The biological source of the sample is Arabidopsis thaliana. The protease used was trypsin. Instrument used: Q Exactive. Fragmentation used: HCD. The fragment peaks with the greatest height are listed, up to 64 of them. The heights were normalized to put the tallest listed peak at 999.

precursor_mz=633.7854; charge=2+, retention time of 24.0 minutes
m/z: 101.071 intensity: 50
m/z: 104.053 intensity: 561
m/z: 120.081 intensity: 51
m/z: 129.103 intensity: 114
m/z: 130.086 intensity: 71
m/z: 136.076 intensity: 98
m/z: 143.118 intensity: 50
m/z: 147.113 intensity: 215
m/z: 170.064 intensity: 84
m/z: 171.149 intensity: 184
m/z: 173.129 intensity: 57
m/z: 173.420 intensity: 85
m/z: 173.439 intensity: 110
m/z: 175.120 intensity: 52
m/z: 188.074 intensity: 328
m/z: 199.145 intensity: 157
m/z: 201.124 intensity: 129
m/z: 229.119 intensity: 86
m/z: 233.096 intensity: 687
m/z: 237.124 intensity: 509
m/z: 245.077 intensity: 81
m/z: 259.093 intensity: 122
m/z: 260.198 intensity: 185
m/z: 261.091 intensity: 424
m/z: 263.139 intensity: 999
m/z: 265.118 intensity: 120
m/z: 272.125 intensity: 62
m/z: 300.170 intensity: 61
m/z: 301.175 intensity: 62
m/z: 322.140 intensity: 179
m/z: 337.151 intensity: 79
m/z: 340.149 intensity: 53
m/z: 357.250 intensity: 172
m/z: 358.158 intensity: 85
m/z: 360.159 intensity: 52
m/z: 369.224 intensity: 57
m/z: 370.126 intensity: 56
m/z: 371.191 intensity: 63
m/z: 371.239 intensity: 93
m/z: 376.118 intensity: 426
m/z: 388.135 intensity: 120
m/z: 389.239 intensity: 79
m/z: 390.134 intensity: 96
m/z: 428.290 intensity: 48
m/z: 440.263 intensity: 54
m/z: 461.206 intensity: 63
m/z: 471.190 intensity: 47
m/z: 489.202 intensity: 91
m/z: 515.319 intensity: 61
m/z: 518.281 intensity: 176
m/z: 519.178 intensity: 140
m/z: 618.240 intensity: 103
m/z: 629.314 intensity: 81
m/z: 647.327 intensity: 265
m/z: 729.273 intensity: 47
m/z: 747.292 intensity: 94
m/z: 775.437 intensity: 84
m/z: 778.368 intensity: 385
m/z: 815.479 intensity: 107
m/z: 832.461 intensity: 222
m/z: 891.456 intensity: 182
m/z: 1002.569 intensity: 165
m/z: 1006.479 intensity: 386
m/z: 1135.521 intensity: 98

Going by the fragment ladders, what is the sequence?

The precursor ion (m/z 633.7854, charge 2+) has a neutral mass of 1265.556 Da.

y series, read from the C-terminus, beginning at water plus a proton (19.018):
y1 147.113: +128.095 = K
y2 260.198: +113.085 = L/I
y3 389.239: +129.041 = E
y4 518.281: +129.042 = E
y5 647.327: +129.046 = E
y6 778.368: +131.041 = M
y7 891.456: +113.088 = L/I
y8 1006.479: +115.023 = D
y9 1135.521: +129.042 = E
Between the last y ion and the whole peptide (MH+): 131.04 = M

Stepping through the b ions from the N-terminus, beginning from a proton (1.007):
b2 261.091: +260.084 = a gap consistent with E + M
b3 376.118: +115.027 = D
b4 489.202: +113.084 = L/I

Match = MEDLMEEEIK, mass (calc.) = 1265.552 Da. The steps do not tell L from I, so the letters chosen there are not shown by the ladders.

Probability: 0.99
Fragment ions:
mz,ion
147.113,y1
260.198,y2
389.239,y3
518.281,y4
647.327,y5
778.368,y6
891.456,y7
1006.479,y8
1135.521,y9
261.091,b2
376.118,b3
489.202,b4
129.103,y1-H2O
130.086,y1-NH3
629.314,y5-H2O
471.190,b4-H2O
233.096,a2
461.206,a4
201.124,internal DL-CO
229.119,internal DL
245.077,internal ED
259.093,internal EE
360.159,internal DLM
370.126,internal EEE-H2O
388.135,internal EEE
390.134,internal MEE
519.178,internal MEEE
104.053,immonium M